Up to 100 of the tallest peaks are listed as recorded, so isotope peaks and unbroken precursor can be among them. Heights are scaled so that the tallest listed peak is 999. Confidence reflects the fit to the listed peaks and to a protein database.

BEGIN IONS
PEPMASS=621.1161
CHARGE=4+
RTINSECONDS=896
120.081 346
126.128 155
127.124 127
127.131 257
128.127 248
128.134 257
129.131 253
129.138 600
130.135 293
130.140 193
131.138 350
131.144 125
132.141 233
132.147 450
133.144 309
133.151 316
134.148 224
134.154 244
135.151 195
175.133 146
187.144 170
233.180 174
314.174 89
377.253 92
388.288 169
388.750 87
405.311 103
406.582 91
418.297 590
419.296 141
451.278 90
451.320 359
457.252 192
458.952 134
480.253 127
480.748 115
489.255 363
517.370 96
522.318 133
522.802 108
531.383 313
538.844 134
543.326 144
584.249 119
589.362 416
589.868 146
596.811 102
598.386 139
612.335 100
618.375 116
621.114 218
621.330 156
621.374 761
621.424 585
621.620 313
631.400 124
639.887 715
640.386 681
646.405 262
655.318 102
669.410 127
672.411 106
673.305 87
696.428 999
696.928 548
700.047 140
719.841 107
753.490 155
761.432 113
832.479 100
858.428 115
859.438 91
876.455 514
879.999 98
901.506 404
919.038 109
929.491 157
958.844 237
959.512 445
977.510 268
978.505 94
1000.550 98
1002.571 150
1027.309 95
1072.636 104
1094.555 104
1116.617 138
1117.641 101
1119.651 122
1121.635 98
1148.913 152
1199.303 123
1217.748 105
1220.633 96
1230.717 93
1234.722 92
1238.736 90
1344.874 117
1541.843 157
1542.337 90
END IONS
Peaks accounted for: y6++ at 538.844 | y7++ at 589.362 | y8++ at 639.887 | y9++ at 696.428 | b1+ at 418.297 | b2+ at 531.383 | b3+ at 646.405 | b4+ at 761.432 | b5+ at 876.455 | b6+ at 977.510 | b6-H2O+ at 959.512 | prec++++ at 621.114 | reporter ion at 126.128 | reporter ion at 127.124 | reporter ion at 127.131 | reporter ion at 128.127 | reporter ion at 128.134 | reporter ion at 129.131 | reporter ion at 129.138 | reporter ion at 130.135 | reporter ion at 130.140 | reporter ion at 131.138 | reporter ion at 131.144 | reporter ion at 132.141 | reporter ion at 132.147 | reporter ion at 133.144 | reporter ion at 133.151 | reporter ion at 134.148 | reporter ion at 134.154 | reporter ion at 135.151 | y7++ 13C at 589.868 | y8++ 13C at 640.386 | y9++ 13C at 696.928 | b6+ 13C at 978.505
Assignment: [+304.2071]-ILDDDTIITTLENLK[+304.2071]R, probability 99%
Mods: a TMTpro tag on the N-terminus and a TMTpro tag on K15 | Intensity explained: 52% | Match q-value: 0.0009 | Protein: Cytoplasmic dynein 1 heavy chain 1 (DYNC1H1, Q14204) | Taxon: Homo sapiens | Observed mass: 2480.435 Da | Order not fixed by the main ion series: L11-R16

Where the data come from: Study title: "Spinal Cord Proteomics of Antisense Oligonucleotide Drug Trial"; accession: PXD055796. The sample is from Homo sapiens. Sample details: run type: fraction series; material: spinal cord tissue; extract: high-pH reversed-phase peptide fraction; fraction: 23. Protein digestion was performed with trypsin. Measured on Orbitrap Astral (HCD).